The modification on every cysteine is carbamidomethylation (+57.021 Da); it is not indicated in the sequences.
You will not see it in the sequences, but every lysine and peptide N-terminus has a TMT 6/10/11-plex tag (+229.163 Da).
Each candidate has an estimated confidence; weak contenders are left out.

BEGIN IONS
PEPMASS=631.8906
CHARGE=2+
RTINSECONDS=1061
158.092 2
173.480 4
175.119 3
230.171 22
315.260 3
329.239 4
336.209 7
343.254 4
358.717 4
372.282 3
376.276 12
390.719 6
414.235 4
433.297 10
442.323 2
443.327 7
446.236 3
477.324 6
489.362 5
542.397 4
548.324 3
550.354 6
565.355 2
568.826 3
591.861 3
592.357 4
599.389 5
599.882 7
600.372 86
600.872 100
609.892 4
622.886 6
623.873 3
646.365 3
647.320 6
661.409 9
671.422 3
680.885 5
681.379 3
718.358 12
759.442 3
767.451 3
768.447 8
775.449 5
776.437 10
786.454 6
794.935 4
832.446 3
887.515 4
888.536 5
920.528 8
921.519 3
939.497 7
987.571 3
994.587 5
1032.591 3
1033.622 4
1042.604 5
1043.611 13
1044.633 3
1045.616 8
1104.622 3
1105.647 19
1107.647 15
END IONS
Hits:
  LSSELQK: low
Measured neutral mass: 1261.767 Da
Annotation: y1 = 376.276; y6 = 920.528; b1 = 343.254; b4 = 646.365; b5 = 759.442; b6 = 887.515; a1 = 315.260; p-H2O++ = 622.886; intact tag = 230.171
Looks chimeric with: M(ox)INIDGK (2+), giving y2 = 433.297; y3 = 548.324; y4 = 661.409; y5 = 775.449; b5 = 832.446; y6 = 888.536

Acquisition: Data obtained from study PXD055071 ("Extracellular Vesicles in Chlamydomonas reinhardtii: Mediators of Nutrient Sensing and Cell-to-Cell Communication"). This sample is of Chlamydomonas reinhardtii origin. Sample conditions: material: extracellular vesicles from culture medium. Protein digestion was performed with trypsin. Spectra from Orbitrap Fusion, fragmentation method HCD.